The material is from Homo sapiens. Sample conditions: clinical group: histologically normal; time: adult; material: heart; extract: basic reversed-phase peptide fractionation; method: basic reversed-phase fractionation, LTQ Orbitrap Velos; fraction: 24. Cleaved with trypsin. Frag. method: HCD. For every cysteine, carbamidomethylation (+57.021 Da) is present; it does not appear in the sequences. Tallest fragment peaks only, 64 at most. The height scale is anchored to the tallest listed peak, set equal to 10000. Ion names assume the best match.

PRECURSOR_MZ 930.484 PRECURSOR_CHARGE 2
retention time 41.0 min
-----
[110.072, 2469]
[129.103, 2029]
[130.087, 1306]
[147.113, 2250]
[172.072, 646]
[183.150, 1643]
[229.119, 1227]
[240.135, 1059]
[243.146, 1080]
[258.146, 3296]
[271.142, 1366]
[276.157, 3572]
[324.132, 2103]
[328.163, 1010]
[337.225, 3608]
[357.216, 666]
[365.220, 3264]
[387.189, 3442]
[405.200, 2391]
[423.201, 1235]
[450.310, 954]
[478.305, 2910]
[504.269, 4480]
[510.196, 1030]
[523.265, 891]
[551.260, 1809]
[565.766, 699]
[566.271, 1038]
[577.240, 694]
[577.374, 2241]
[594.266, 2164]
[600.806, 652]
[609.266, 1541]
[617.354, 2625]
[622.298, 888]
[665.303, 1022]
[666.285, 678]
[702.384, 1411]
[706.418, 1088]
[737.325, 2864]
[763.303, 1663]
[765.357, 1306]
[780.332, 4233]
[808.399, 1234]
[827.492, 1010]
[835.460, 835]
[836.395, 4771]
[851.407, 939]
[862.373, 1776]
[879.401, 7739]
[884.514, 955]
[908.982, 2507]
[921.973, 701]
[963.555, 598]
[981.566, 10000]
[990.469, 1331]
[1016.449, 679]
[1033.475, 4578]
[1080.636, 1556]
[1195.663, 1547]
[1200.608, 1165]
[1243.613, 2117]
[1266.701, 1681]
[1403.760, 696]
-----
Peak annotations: 147.113 -> y1 +K, 276.157 -> y2 +E, 405.200 -> y3 +E, 504.269 -> y4 +V, 617.354 -> y5 +I, 827.492 -> y7 +PI, 884.514 -> y8 +G, 981.566 -> y9 +P, 1080.636 -> y10 +V, 1195.663 -> y11 +D, 1266.701 -> y12 +A, 1403.760 -> y13 +H, 702.384 -> y13^2, 172.072 -> b2 +(+43.01)-AG, 271.142 -> b3 +V, 328.163 -> b4 +G, 594.266 -> b6 +EH, 665.303 -> b7 +A, 780.332 -> b8 +D, 879.401 -> b9 +V, 1033.475 -> b11 +PG, 565.766 -> b12^2 +P, 1243.613 -> b13 +I, 129.103 -> y1-18, 130.087 -> y1-17, 258.146 -> y2-18, 387.189 -> y3-18, 963.555 -> y9-18, 243.146 -> a3, 566.271 -> a6, 851.407 -> a9, 921.973 -> precursor-17^2, 229.119 -> int VE, 324.132 -> int GEH, 365.220 -> int PGPI, 423.201 -> int VGEH, 478.305 -> int PGPII, 577.374 -> int PGPIIV, 110.072 -> imm(H)
Best candidate: (+43.01)-AGVGEHADVPGPIIVEEK (99%)
Modifications: carbamylation on the N-terminus
Chemical formula: C81H130N22O28
Monoisotopic mass: 1858.9425 Da
Protein match: Titin (TTN, Q8WZ42)
Observed mass: 1858.953 Da